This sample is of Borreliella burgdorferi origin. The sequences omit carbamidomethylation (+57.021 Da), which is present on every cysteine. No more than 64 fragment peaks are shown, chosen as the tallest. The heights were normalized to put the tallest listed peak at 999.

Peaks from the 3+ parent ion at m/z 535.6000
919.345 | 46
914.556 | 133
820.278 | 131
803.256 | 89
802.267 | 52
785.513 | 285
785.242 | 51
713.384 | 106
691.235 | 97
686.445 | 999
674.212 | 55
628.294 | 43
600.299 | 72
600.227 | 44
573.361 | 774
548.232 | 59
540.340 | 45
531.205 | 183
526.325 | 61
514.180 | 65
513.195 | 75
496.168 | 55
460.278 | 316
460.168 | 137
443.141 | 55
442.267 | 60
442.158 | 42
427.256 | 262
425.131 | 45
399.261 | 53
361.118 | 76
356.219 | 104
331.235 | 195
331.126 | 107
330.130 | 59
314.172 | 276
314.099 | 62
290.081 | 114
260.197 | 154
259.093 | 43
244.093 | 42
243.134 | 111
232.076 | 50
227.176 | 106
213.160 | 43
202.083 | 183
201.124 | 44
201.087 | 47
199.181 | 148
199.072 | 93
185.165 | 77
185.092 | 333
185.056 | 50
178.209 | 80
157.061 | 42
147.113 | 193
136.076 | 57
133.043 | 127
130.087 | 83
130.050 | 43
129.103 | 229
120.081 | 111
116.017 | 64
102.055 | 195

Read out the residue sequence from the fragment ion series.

The precursor appears at m/z 535.6000 with charge 3+; its neutral mass is 1603.778 Da.

y ladder, read from the C-terminal end, beginning with water plus a proton (19.018):
y1 147.113: +128.095 = K
y2 260.197: +113.084 = L/I
y3 331.235: +71.038 = A
y4 460.278: +129.043 = E
y5 573.361: +113.083 = L/I
y6 686.445: +113.084 = L/I
y7 785.513: +99.068 = V
y8 914.556: +129.043 = E
Mass difference, last y ion to MH+: 690.23 = an open gap

b series, read from the N-terminus, beginning at a proton (1.007):
b2 202.083: +201.076 = maybe N + S; order not shown
b3 331.126: +129.043 = E
b4 460.168: +129.042 = E
b5 531.205: +71.037 = A
b6 691.235: +160.030 = C(+57.02)
b7 820.278: +129.043 = E
b8 919.345: +99.067 = V

Combined: {201.076}EEACEVLLEALK. These steps give only the mass of each gap. Each L may be isoleucine.

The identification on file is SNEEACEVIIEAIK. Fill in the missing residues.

- SN: calculated 201.075, observed 201.076
Peptide mass: 1603.776 Da (calculated).

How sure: 99%
Fragment annotation:
imm(E) 102.055
y1-H2O 129.103
y1-NH3 130.087
imm(C(cam)) 133.043
y1 147.113
b2-NH3 185.056
VI-CO internal 185.165
II-CO internal 199.181
EA internal 201.087
b2 202.083
VI internal 213.160
II internal 227.176
AC internal 232.076
IE internal 243.134
NE internal 244.093
EE internal 259.093
y2 260.197
CE internal 290.081
b3-NH3 314.099
IEA internal 314.172
EEA internal 330.130
b3 331.126
y3 331.235
IIE internal 356.219
EAC internal 361.118
IIEA internal 427.256
b4-H2O 442.158
y4-H2O 442.267
b4-NH3 443.141
b4 460.168
y4 460.278
b5-H2O 513.195
b5-NH3 514.180
b5 531.205
y5 573.361
b6-NH3 674.212
y6 686.445
b6 691.235
y7 785.513
b7-H2O 802.267
b7-NH3 803.256
b7 820.278
y8 914.556
b8 919.345